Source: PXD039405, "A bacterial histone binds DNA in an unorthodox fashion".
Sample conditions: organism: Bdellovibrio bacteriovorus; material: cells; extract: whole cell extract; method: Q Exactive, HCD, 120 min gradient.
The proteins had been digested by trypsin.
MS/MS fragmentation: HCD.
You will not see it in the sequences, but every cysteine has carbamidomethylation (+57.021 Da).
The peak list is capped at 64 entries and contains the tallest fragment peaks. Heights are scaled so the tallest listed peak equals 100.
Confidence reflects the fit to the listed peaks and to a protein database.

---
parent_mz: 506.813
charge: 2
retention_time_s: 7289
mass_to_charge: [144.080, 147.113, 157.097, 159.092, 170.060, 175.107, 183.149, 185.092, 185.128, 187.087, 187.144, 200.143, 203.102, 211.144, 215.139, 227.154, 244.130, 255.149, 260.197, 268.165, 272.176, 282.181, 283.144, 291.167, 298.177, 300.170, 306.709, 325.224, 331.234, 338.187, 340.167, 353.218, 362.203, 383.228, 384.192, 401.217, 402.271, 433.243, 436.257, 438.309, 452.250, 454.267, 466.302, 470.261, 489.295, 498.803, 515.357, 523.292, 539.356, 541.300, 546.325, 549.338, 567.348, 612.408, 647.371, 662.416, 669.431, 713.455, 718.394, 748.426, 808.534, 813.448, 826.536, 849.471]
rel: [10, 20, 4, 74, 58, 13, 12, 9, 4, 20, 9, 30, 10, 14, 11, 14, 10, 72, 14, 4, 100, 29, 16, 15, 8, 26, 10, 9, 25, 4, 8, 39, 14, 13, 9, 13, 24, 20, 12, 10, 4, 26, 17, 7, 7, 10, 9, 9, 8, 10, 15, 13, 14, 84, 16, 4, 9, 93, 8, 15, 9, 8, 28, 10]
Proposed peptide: WLTPLAALK
ID confidence: very high
Lower-ranked matches: none found
Modified residues: none | Molecular formula: C50H81N11O11 | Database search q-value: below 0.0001 | Protein: Adventurous gliding motility protein U (agmU, Q6MMZ1) | Location: 536-544 | Measured neutral mass: 1011.611 Da
Ions assigned: 147.113 (y1) | 159.092 (immonium W) | 183.149 (PL-CO internal) | 185.128 (LA internal) | 187.144 (LT-CO internal) | 211.144 (PL internal) | 215.139 (LT internal) | 260.197 (y2) | 272.176 (a2) | 282.181 (PLA internal) | 300.170 (b2) | 306.709 (y6²⁺) | 331.234 (y3) | 353.218 (PLAA internal) | 383.228 (TPLA internal) | 401.217 (b3) | 402.271 (y4) | 466.302 (PLAAL internal) | 515.357 (y5) | 612.408 (y6) | 713.455 (y7) | 808.534 (y8-H2O) | 826.536 (y8)
Another precursor seems to contribute: TTLTAAITTTLAASGK [z=3] - 203.102 (b2) | 291.167 (y3) | 362.203 (y4) | 433.243 (y5) | 546.325 (y6) | 647.371 (y7) | 849.471 (y9)